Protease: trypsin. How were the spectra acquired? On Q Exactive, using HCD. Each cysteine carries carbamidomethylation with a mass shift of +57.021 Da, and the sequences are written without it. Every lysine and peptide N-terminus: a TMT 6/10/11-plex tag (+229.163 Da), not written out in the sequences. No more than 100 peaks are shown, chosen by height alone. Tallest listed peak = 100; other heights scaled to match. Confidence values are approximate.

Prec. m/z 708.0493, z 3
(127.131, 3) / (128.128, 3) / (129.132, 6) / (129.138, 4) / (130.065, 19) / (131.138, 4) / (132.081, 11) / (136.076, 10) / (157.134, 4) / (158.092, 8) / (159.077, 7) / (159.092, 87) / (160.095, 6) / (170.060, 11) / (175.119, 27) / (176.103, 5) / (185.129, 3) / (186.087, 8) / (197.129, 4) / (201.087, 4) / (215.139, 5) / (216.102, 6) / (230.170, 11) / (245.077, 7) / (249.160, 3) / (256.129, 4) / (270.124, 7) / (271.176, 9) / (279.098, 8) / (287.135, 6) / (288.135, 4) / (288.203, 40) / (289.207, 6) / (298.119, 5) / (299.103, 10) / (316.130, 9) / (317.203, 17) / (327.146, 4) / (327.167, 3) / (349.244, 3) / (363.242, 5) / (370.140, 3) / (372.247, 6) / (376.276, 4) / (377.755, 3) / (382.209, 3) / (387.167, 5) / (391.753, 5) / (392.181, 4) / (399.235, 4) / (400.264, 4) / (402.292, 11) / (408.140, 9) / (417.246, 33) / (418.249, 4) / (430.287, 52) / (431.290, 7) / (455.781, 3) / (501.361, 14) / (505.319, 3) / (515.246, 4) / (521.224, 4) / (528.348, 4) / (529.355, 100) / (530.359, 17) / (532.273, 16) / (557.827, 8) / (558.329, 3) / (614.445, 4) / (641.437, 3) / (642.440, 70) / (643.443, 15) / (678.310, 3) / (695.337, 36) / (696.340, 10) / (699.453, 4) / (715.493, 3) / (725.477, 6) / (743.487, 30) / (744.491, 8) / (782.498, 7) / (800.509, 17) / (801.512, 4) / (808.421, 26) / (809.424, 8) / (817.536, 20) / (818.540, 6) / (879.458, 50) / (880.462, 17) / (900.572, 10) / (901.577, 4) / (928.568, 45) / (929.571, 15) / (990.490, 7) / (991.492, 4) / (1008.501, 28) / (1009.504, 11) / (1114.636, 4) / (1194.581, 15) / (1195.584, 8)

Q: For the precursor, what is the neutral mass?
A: 2121.126 Da, where the mass equals 3 times (m/z − 1.00728).

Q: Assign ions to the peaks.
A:
127.131 reporter
128.128 reporter
129.132 reporter
129.138 reporter
131.138 reporter
136.076 imm. Y
157.134 AL-CO internal
158.092 y1-NH3
159.077 TG internal
159.092 imm. W
160.095 imm. W iso1
175.119 y1
185.129 AL internal
186.087 GQ internal
197.129 LT-H2O internal
201.087 EA internal
215.139 LT internal
230.170 tag ion
245.077 DE internal
271.176 y2-NH3
279.098 YD internal
287.135 TGQ internal
288.135 WE-CO internal
288.203 y2
289.207 y2 iso1
298.119 WE-H2O internal
316.130 WE internal
317.203 b1
387.167 WEA internal
392.181 LYD internal
399.235 y3-H2O
402.292 a2
408.140 YDE internal
417.246 y3
418.249 y3 iso1
430.287 b2
431.290 b2 iso1
501.361 a3
515.246 y4-NH3
521.224 LYDE internal
529.355 b3
530.359 b3 iso1
532.273 y4
614.445 a4
642.440 b4
643.443 b4 iso1
678.310 y5-NH3
695.337 y5
696.340 y5 iso1
715.493 a5
725.477 b5-H2O
743.487 b5
744.491 b5 iso1
782.498 b6-H2O
800.509 b6
801.512 b6 iso1
808.421 y6
809.424 y6 iso1
879.458 y7
880.462 y7 iso1
900.572 a7
901.577 a7 iso1
928.568 b7
929.571 b7 iso1
990.490 y8-H2O
991.492 y8-H2O iso1
1008.501 y8
1009.504 y8 iso1
1194.581 y9
1195.584 y9 iso1

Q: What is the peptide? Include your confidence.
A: SLVLTGQWEALYDEIR (high, 99%)

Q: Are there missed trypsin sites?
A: Missed sites: 0.

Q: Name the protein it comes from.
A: Deoxyribose-phosphate aldolase (DERA, Q9Y315), residues 161 to 176.

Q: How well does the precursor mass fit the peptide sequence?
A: The calculated value is m/z 708.0509, and the resulting error is -2.3 ppm.